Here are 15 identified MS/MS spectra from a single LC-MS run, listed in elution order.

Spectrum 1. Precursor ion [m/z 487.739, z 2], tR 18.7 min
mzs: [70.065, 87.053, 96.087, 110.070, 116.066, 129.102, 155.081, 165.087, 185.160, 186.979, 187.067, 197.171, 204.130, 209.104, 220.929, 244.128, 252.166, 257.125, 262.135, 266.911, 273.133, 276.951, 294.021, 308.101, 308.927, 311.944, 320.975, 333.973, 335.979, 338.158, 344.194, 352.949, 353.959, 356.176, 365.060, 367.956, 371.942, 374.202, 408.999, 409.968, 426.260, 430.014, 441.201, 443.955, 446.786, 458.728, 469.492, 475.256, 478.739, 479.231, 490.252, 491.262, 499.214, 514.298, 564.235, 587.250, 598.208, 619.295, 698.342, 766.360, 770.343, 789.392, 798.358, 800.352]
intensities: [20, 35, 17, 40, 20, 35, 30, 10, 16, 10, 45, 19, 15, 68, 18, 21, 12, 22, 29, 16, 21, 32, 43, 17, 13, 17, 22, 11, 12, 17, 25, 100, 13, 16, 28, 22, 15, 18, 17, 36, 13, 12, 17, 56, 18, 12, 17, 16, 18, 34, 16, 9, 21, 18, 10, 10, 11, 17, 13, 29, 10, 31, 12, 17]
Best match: HAFEVTDR
Match confidence: 85%
Modifications: none
Molecular formula: C42H63N13O14
Monoisotopic mass: 973.4617 Da
Backbone bonds with an ion: 4 of 7
Order not fixed by the main ion series: H1-A2, V5-D7
Ion assignments:
m/z 490.252: y4
m/z 619.295: y5
m/z 766.360: y6
m/z 209.104: b2
m/z 356.176: b3
m/z 800.352: b7
m/z 338.158: b3-H2O
m/z 478.739: p-H2O^2+
m/z 479.231: p-NH3^2+
m/z 110.070: imm H

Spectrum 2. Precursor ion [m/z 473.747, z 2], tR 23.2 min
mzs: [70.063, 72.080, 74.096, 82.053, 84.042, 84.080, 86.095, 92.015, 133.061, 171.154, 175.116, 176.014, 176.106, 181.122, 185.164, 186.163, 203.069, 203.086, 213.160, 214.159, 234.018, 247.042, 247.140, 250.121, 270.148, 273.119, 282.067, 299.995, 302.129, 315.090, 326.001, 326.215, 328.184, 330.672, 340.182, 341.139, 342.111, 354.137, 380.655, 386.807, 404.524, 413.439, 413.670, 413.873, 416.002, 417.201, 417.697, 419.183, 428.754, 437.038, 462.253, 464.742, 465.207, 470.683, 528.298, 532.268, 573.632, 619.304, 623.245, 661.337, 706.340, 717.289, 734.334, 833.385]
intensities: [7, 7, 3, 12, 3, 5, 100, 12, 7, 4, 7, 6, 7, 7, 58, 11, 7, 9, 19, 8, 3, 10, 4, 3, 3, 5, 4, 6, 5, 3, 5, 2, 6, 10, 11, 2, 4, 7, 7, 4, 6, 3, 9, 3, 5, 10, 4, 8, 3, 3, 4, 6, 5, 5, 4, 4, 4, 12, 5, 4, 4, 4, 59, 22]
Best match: IVDSIEDR
Match confidence: 99%
Modifications: none
Molecular formula: C39H67N11O16
Monoisotopic mass: 945.4767 Da
Backbone bonds with an ion: 6 of 7
Order not fixed by the main ion series: E6-D7
Ion assignments:
m/z 175.116: y1
m/z 419.183: y3
m/z 532.268: y4
m/z 619.304: y5
m/z 734.334: y6
m/z 833.385: y7
m/z 417.201: y7^2+
m/z 213.160: b2
m/z 328.184: b3
m/z 528.298: b5
m/z 273.119: y2-NH3
m/z 717.289: y6-NH3
m/z 185.164: a2
m/z 464.742: p-H2O^2+
m/z 72.080: imm V
m/z 84.042: imm E-H2O
m/z 86.095: imm L/I

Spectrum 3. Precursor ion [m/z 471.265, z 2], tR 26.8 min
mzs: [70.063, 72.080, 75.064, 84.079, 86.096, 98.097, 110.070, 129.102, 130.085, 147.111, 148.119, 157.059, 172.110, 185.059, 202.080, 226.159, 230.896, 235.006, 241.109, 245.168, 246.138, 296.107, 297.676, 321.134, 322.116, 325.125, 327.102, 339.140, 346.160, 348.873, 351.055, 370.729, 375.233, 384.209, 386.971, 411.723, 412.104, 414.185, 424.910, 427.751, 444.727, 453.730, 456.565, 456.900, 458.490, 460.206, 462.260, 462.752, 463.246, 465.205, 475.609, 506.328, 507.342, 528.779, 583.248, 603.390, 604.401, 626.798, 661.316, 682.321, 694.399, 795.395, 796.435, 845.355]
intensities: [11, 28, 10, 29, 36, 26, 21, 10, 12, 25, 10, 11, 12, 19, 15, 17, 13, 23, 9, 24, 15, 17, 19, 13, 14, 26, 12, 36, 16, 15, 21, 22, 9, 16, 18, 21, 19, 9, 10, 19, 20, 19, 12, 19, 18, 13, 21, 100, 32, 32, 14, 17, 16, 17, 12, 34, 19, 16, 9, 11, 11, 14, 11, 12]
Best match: SNHPFVIK
Match confidence: 99%
Modifications: none
Molecular formula: C44H68N12O11
Monoisotopic mass: 940.5131 Da
Backbone bonds with an ion: 7 of 7
Order not fixed by the main ion series: none
Ion assignments:
m/z 147.111: y1
m/z 506.328: y4
m/z 603.390: y5
m/z 370.729: y6^2+
m/z 427.751: y7^2+
m/z 202.080: b2
m/z 339.140: b3
m/z 583.248: b5
m/z 682.321: b6
m/z 795.395: b7
m/z 129.102: y1-H2O
m/z 130.085: y1-NH3
m/z 185.059: b2-NH3
m/z 321.134: b3-H2O
m/z 322.116: b3-NH3
m/z 462.260: p-H2O^2+
m/z 462.752: p-NH3^2+
m/z 70.063: imm P
m/z 72.080: imm V
m/z 84.079: imm K-NH3
m/z 86.096: imm L/I
m/z 110.070: imm H

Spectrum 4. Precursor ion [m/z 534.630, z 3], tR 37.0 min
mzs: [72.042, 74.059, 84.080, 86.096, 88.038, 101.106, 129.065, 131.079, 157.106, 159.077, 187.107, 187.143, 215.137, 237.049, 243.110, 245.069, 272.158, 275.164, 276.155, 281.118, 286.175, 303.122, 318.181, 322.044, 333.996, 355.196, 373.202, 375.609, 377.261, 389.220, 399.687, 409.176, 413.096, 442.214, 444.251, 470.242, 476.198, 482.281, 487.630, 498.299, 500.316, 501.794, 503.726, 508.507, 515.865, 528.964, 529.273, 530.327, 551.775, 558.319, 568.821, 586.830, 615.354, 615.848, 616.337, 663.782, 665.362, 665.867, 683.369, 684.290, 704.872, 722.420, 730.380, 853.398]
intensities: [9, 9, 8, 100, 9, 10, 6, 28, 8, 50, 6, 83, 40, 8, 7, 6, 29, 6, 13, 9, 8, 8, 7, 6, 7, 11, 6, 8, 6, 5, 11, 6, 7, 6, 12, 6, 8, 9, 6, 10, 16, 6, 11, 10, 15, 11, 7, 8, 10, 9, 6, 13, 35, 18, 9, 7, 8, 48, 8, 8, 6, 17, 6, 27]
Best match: SAITGGGASSSLLPQKK
Match confidence: 90%
Modifications: none
Molecular formula: C68H120N20O24
Monoisotopic mass: 1600.8784 Da
Backbone bonds with an ion: 7 of 16
Order not fixed by the main ion series: S1-A2, G7-L13, P14-K16
Ion assignments:
m/z 74.059: y1^2+
m/z 500.316: y4
m/z 558.319: y11^2+
m/z 586.830: y12^2+
m/z 615.354: y13^2+
m/z 665.867: y14^2+
m/z 722.420: y15^2+
m/z 159.077: b2
m/z 272.158: b3
m/z 373.202: b4
m/z 355.196: b4-H2O
m/z 131.079: a2
m/z 528.964: p-NH3^3+
m/z 129.065: int GA
m/z 187.143: int IT-CO
m/z 215.137: int IT
m/z 286.175: int AIT
m/z 84.080: imm K-NH3
m/z 86.096: imm L/I
m/z 101.106: imm K

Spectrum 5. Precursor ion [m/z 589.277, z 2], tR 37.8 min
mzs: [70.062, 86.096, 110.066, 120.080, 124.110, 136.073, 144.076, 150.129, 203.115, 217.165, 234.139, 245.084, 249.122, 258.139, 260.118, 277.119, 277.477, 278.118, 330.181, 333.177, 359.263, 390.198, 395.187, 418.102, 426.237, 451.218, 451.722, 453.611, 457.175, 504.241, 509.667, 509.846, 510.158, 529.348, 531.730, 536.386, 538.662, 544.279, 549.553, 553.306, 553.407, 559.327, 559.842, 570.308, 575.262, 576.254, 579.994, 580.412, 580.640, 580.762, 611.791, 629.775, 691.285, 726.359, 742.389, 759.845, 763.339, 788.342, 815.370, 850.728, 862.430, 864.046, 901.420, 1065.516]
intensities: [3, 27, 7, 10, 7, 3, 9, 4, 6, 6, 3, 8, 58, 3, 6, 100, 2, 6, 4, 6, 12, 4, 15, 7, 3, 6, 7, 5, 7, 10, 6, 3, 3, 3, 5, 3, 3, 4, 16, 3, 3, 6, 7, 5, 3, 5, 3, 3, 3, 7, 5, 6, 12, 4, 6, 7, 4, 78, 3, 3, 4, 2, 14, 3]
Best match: FEIPDNEADK
Match confidence: 90%
Modifications: none
Molecular formula: C51H76N12O20
Monoisotopic mass: 1176.5299 Da
Backbone bonds with an ion: 5 of 9
Order not fixed by the main ion series: F1-E2, N6-E7, A8-K10
Ion assignments:
m/z 333.177: y3
m/z 576.254: y5
m/z 691.285: y6
m/z 788.342: y7
m/z 901.420: y8
m/z 451.218: y8^2+
m/z 277.119: b2
m/z 390.198: b3
m/z 249.122: a2
m/z 580.762: p-NH3^2+
m/z 86.096: imm L/I
m/z 120.080: imm F
m/z 451.722: y8^2+ iso1

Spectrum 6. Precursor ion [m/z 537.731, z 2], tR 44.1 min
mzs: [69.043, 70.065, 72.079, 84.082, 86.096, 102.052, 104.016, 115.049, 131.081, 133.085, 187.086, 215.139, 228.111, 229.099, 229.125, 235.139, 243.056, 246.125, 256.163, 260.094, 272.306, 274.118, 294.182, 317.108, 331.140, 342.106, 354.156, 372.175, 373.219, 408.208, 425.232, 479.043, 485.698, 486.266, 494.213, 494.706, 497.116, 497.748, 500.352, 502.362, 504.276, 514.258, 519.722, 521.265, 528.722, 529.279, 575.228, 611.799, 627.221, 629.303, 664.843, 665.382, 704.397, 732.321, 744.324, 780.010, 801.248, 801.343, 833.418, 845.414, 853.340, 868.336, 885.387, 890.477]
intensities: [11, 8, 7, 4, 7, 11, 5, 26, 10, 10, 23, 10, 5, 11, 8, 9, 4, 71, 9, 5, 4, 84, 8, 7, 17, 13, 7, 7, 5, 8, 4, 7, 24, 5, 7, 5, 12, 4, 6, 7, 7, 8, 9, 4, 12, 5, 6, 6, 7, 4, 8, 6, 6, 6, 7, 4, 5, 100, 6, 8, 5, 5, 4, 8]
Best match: SWGDDGYFK
Match confidence: 99%
Modifications: none
Molecular formula: C50H63N11O16
Monoisotopic mass: 1073.4454 Da
Backbone bonds with an ion: 4 of 8
Order not fixed by the main ion series: D4-Y7, F8-K9
Ion assignments:
m/z 294.182: y2
m/z 744.324: y6
m/z 801.343: y7
m/z 494.213: y8^2+
m/z 274.118: b2
m/z 331.140: b3
m/z 485.698: y8-NH3^2+
m/z 246.125: a2
m/z 528.722: p-H2O^2+

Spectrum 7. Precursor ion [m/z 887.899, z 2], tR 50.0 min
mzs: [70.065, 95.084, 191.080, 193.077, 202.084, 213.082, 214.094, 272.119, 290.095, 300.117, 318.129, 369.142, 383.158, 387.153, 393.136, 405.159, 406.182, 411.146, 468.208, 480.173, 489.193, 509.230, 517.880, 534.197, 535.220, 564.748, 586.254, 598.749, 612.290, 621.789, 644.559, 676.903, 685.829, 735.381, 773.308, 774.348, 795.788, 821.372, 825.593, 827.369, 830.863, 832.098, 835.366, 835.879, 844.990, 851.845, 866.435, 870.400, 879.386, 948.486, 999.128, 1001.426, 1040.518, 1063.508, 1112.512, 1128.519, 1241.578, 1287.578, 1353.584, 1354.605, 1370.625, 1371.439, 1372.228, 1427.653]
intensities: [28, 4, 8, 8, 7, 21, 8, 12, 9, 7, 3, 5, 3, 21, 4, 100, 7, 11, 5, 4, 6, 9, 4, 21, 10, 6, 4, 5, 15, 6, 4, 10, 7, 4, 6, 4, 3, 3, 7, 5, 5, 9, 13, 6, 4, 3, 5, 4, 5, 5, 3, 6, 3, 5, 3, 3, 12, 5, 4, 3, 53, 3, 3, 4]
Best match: NSEGTFHLNQIEPDSS
Match confidence: 99%
Modifications: none
Molecular formula: C74H111N21O30
Monoisotopic mass: 1773.7806 Da
Backbone bonds with an ion: 9 of 15
Order not fixed by the main ion series: E3-T5, F6-H7, L8-Q10, P13-D14
Ion assignments:
m/z 193.077: y2
m/z 405.159: y4
m/z 534.197: y5
m/z 830.863: y15^2+
m/z 202.084: b2
m/z 489.193: b5
m/z 773.308: b7
m/z 1128.519: b10
m/z 564.748: b10^2+
m/z 1241.578: b11
m/z 1370.625: b12
m/z 685.829: b12^2+
m/z 835.366: b15^2+
m/z 290.095: y3-H2O
m/z 387.153: y4-H2O
m/z 1427.653: y13-NH3
m/z 612.290: b11-H2O^2+
m/z 1353.584: b12-NH3
m/z 879.386: p-NH3^2+
m/z 300.117: int PDS
m/z 70.065: imm P

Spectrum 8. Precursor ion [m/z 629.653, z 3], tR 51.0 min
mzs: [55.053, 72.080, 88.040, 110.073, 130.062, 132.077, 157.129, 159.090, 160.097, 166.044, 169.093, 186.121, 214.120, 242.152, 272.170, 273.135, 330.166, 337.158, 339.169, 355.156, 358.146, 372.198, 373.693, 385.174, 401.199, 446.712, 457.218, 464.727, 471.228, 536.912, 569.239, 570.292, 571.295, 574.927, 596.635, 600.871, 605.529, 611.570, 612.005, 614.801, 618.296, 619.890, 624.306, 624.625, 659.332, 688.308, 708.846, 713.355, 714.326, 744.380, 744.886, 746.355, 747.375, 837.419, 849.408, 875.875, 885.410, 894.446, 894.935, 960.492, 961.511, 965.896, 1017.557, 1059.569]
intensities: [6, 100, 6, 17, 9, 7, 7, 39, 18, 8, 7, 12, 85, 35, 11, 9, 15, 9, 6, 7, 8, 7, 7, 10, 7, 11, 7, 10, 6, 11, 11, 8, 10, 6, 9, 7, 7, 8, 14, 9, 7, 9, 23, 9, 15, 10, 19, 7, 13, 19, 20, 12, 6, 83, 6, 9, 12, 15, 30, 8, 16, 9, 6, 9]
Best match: VNWAGYHVITSPSEAQK
Match confidence: 99%
Modifications: none
Molecular formula: C85H127N23O26
Monoisotopic mass: 1885.9323 Da
Backbone bonds with an ion: 8 of 16
Order not fixed by the main ion series: G5-H7, I9-T10, P12-K17
Ion assignments:
m/z 659.332: y6
m/z 330.166: y6^2+
m/z 746.355: y7
m/z 373.693: y7^2+
m/z 960.492: y9
m/z 1059.569: y10
m/z 708.846: y13^2+
m/z 744.380: y14^2+
m/z 837.419: y15^2+
m/z 894.446: y16^2+
m/z 214.120: b2
m/z 471.228: b4
m/z 571.295: b10^2+
m/z 614.801: b11^2+
m/z 273.135: y5-NH3^2+
m/z 186.121: a2
m/z 372.198: a3
m/z 385.174: int PSEA
m/z 457.218: int GYHV
m/z 72.080: imm V
m/z 110.073: imm H
m/z 159.090: imm W
m/z 744.886: y14^2+ iso1

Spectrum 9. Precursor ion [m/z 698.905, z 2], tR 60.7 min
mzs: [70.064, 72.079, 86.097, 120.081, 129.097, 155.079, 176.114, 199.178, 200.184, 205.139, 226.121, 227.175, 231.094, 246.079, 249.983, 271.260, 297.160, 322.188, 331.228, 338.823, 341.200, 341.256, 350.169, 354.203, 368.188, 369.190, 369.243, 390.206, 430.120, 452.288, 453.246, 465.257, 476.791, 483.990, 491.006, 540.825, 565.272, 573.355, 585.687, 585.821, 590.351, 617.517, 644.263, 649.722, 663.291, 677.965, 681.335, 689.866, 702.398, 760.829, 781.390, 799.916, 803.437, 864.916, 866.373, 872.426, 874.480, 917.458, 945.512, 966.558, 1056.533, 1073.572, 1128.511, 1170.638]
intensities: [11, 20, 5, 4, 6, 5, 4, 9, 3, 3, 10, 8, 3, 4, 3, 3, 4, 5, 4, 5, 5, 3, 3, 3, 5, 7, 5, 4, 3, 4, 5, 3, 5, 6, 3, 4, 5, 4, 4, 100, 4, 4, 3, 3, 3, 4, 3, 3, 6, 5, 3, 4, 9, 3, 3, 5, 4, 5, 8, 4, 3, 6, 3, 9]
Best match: ILPGAAATEIELAK
Match confidence: 99%
Modifications: none
Molecular formula: C63H109N15O20
Monoisotopic mass: 1395.7973 Da
Backbone bonds with an ion: 8 of 13
Order not fixed by the main ion series: G4-A5, I10-E11, L12-K14
Ion assignments:
m/z 331.228: y3
m/z 573.355: y5
m/z 702.398: y6
m/z 803.437: y7
m/z 874.480: y8
m/z 945.512: y9
m/z 1073.572: y11
m/z 1170.638: y12
m/z 585.821: y12^2+
m/z 227.175: b2
m/z 452.288: b5
m/z 1056.533: y11-NH3
m/z 199.178: a2
m/z 155.079: int PG
m/z 231.094: int TE
m/z 368.188: int PGAAA
m/z 70.064: imm P
m/z 86.097: imm L/I

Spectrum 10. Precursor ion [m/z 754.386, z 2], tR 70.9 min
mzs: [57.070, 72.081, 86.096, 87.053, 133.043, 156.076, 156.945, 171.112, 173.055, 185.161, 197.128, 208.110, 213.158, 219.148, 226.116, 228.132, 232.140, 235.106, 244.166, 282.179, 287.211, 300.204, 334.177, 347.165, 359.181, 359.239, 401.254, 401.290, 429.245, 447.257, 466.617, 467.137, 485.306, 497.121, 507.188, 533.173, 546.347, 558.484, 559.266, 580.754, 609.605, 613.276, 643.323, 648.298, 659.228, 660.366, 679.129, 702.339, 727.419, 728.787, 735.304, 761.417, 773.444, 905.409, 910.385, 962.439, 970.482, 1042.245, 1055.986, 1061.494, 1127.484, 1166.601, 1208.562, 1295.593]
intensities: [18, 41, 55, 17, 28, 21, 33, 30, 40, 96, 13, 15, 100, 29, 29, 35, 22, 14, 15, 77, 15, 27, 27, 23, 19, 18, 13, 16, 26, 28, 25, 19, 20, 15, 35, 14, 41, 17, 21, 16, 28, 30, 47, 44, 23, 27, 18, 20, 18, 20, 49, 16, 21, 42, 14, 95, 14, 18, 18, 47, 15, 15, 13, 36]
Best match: IVSFVGGIDLC(+57.02)DGR
Match confidence: 99%
Modifications: carbamidomethylation on C11
Molecular formula: C65H106N18O21S
Monoisotopic mass: 1506.7501 Da
Backbone bonds with an ion: 10 of 13
Order not fixed by the main ion series: I1-V2, D9-L10, G13-R14
Ion assignments:
m/z 232.140: y2
m/z 347.165: y3
m/z 507.188: y4
m/z 735.304: y6
m/z 905.409: y8
m/z 962.439: y9
m/z 1061.494: y10
m/z 1208.562: y11
m/z 1295.593: y12
m/z 648.298: y12^2+
m/z 213.158: b2
m/z 447.257: b4
m/z 660.366: b7
m/z 773.444: b8
m/z 282.179: b3-H2O
m/z 429.245: b4-H2O
m/z 185.161: a2
m/z 171.112: int GI
m/z 173.055: int DG
m/z 228.132: int GGI
m/z 235.106: int SF
m/z 72.081: imm V
m/z 86.096: imm L/I
m/z 133.043: imm C(cam)

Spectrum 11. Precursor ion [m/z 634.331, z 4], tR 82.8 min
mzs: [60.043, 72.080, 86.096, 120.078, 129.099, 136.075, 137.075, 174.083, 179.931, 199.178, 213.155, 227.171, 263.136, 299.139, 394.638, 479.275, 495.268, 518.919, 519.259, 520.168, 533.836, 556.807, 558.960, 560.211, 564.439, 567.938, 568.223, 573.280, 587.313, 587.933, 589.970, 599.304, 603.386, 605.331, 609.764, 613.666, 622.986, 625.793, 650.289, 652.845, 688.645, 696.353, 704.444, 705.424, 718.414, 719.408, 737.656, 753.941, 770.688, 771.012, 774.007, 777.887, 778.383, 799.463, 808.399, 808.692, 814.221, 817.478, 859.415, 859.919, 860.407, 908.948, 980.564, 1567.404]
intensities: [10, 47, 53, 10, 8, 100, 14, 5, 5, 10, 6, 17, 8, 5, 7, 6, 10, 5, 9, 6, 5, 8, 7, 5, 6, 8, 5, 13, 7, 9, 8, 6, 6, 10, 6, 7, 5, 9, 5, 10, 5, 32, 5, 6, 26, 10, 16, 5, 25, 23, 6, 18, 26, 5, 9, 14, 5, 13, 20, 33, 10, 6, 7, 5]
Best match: (+42.01)-ATKVYIVYYSMYGHVEKLAEK
Match confidence: 90%
Modifications: acetylation on the N-terminus
Molecular formula: C119H180N26O33S
Monoisotopic mass: 2533.2927 Da
Backbone bonds with an ion: 8 of 20
Order not fixed by the main ion series: A1-Y5, Y12-H14, V15-K21
Ion assignments:
m/z 587.313: y10^2+
m/z 652.845: y11^2+
m/z 696.353: y12^2+
m/z 777.887: y13^2+
m/z 518.919: y13^3+
m/z 859.415: y14^2+
m/z 573.280: y14^3+
m/z 908.948: y15^2+
m/z 605.331: b5
m/z 718.414: b6
m/z 817.478: b7
m/z 859.919: b14^2+
m/z 799.463: b7-H2O
m/z 60.043: imm S
m/z 72.080: imm V
m/z 86.096: imm L/I
m/z 136.075: imm Y
m/z 519.259: y13^3+ iso1
m/z 778.383: y13^2+ iso1

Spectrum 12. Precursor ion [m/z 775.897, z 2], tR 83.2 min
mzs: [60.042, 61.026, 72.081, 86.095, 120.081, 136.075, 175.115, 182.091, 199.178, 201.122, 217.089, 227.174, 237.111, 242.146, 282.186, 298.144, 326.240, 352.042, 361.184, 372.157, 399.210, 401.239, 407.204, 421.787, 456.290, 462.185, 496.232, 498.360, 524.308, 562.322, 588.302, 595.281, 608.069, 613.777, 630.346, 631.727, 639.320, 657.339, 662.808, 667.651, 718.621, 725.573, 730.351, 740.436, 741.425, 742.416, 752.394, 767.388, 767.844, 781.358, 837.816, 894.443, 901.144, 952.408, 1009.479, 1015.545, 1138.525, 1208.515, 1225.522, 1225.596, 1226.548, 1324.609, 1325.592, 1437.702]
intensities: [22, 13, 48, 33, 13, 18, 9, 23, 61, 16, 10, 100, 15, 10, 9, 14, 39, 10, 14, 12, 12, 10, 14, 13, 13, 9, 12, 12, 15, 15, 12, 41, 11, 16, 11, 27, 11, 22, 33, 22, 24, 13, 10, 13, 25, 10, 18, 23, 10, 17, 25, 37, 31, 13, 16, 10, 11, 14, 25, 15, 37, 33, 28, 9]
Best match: LLVSEDLWSFGER
Match confidence: 99%
Modifications: none
Molecular formula: C71H107N17O22
Monoisotopic mass: 1549.7777 Da
Backbone bonds with an ion: 9 of 12
Order not fixed by the main ion series: S9-F10, G11-R13
Ion assignments:
m/z 361.184: y3
m/z 595.281: y5
m/z 781.358: y6
m/z 894.443: y7
m/z 1009.479: y8
m/z 1138.525: y9
m/z 1324.609: y11
m/z 662.808: y11^2+
m/z 1437.702: y12
m/z 227.174: b2
m/z 326.240: b3
m/z 657.339: b6
m/z 496.232: y8-H2O^2+
m/z 1208.515: y10-NH3
m/z 524.308: b5-H2O
m/z 199.178: a2
m/z 767.388: p-NH3^2+
m/z 72.081: imm V
m/z 86.095: imm L/I
m/z 120.081: imm F

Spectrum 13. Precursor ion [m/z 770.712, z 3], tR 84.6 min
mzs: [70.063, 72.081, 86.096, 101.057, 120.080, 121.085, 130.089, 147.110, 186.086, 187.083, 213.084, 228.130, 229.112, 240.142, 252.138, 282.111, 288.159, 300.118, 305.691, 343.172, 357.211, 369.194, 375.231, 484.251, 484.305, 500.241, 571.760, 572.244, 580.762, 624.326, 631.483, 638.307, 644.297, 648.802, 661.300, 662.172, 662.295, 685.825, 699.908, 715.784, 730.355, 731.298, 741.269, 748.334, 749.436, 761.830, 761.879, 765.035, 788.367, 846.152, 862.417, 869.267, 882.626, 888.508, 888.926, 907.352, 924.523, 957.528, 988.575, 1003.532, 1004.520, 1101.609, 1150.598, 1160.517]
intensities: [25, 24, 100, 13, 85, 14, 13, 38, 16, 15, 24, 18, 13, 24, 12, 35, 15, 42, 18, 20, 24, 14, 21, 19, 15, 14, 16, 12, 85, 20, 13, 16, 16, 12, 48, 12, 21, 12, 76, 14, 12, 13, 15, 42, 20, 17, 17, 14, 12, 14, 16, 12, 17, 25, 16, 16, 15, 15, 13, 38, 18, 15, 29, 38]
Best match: LYIHFTVEFPDSLSPEQC(+57.02)K
Match confidence: 90%
Modifications: carbamidomethylation on C18
Molecular formula: C106H156N24O32S
Monoisotopic mass: 2309.1038 Da
Backbone bonds with an ion: 5 of 18
Order not fixed by the main ion series: L1-E8, D11-L13, P15-K19
Ion assignments:
m/z 661.300: y5
m/z 748.334: y6
m/z 1160.517: y10
m/z 580.762: y10^2+
m/z 1003.532: b8
m/z 1150.598: b9
m/z 624.326: b10^2+
m/z 130.089: y1-NH3
m/z 731.298: y6-NH3
m/z 571.760: y10-H2O^2+
m/z 572.244: y10-NH3^2+
m/z 765.035: p-NH3^3+
m/z 282.111: int PDS-H2O
m/z 288.159: int SLS
m/z 300.118: int PDS
m/z 500.241: int PDSLS
m/z 70.063: imm P
m/z 72.081: imm V
m/z 86.096: imm L/I
m/z 120.080: imm F
m/z 121.085: imm F iso1

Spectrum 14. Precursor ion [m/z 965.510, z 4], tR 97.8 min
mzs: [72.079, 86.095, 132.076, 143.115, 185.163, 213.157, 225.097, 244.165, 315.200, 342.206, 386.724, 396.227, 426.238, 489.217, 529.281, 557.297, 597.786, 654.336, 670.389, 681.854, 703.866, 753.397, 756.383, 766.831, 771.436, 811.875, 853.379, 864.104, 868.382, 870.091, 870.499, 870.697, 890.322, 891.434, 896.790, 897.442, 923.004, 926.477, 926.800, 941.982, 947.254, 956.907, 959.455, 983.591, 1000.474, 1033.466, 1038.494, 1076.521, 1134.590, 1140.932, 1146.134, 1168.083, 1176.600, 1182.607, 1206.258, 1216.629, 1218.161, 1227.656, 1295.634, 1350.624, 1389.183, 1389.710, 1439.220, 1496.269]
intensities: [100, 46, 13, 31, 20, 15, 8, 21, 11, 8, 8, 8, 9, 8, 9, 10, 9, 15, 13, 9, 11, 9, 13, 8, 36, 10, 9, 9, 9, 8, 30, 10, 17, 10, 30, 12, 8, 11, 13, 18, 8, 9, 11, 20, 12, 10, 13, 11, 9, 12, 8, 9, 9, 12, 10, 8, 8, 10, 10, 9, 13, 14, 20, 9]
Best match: LVEVEGSHTIQNVYDSLDVHVGQSVAVLVTLNQAPK
Match confidence: 90%
Modifications: none
Molecular formula: C170H276N46O56
Monoisotopic mass: 3858.0163 Da
Backbone bonds with an ion: 14 of 35
Order not fixed by the main ion series: L1-V2, V4-N12, Y14-D18, V19-V21, G22-A26, N32-Q33, P35-K36
Ion assignments:
m/z 244.165: y2
m/z 315.200: y3
m/z 557.297: y5
m/z 670.389: y6
m/z 771.436: y7
m/z 870.499: y8
m/z 983.591: y9
m/z 213.157: b2
m/z 342.206: b3
m/z 654.336: b12^2+
m/z 703.866: b13^2+
m/z 1000.474: b18^2+
m/z 1168.083: b21^2+
m/z 1389.183: b26^2+
m/z 926.477: b26^3+
m/z 426.238: y4-NH3
m/z 1218.161: y23-H2O^2+
m/z 1496.269: y28-NH3^2+
m/z 1176.600: b11-NH3
m/z 1389.710: b13-NH3
m/z 1295.634: b24-NH3^2+
m/z 185.163: a2
m/z 225.097: int SH
m/z 72.079: imm V
m/z 86.095: imm L/I

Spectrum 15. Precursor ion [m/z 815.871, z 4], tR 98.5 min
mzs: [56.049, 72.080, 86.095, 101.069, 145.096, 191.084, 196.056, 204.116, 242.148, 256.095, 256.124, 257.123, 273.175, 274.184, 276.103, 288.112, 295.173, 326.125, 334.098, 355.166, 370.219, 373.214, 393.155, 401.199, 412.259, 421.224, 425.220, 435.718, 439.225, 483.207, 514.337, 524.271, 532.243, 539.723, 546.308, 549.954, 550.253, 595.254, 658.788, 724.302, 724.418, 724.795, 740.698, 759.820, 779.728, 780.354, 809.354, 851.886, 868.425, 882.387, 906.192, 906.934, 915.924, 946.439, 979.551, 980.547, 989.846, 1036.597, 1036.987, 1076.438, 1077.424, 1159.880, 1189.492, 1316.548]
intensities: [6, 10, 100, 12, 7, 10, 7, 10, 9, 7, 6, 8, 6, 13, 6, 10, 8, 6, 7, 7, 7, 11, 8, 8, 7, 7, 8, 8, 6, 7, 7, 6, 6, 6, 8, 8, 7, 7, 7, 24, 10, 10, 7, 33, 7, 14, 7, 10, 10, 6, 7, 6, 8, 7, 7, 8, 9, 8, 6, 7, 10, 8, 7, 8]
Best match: ATDLMDDENALLQQALAMSMDDPASSHDVR
Match confidence: 90%
Modifications: none
Molecular formula: C132H214N38O52S3
Monoisotopic mass: 3259.4431 Da
Backbone bonds with an ion: 11 of 29
Order not fixed by the main ion series: A1-L4, D6-A10, L12-Q13, A15-L16, S19-D22, P23-D28, V29-R30
Ion assignments:
m/z 274.184: y2
m/z 868.425: y8
m/z 1316.548: y12
m/z 658.788: y12^2+
m/z 724.302: y13^2+
m/z 483.207: y13^3+
m/z 759.820: y14^2+
m/z 851.886: y16^2+
m/z 915.924: y17^2+
m/z 401.199: b4
m/z 532.243: b5
m/z 1076.438: b10
m/z 1189.492: b11
m/z 145.096: a2
m/z 242.148: int LQ
m/z 257.123: int QQ
m/z 412.259: int NALL
m/z 72.080: imm V
m/z 86.095: imm L/I

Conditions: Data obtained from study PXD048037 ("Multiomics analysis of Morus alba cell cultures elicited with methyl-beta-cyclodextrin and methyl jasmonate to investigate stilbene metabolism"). The sample under study is from Morus alba. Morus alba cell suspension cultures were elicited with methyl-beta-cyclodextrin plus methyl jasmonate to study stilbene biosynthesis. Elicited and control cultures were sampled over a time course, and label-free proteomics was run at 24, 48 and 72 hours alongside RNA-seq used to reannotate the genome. Lyophilized cells washed, phenol protein extraction, methanol/ammonium acetate precipitation, trypsin digestion, C18 cleanup; Agilent 1290 UHPLC with AdvanceBio Peptide mapping column, 3-40% ACN gradient, 6550 iFunnel Q-TOF, Auto MS/MS top 20, label-free. Sample conditions: material: suspension culture cells; extract: total protein, phenol extraction, tryptic digest; treatment: control (unelicited); time: 24 h. The peptides result from digestion with trypsin. Precursors were fragmented using CID; instrument: 6550 iFunnel Q-TOF LC/MS.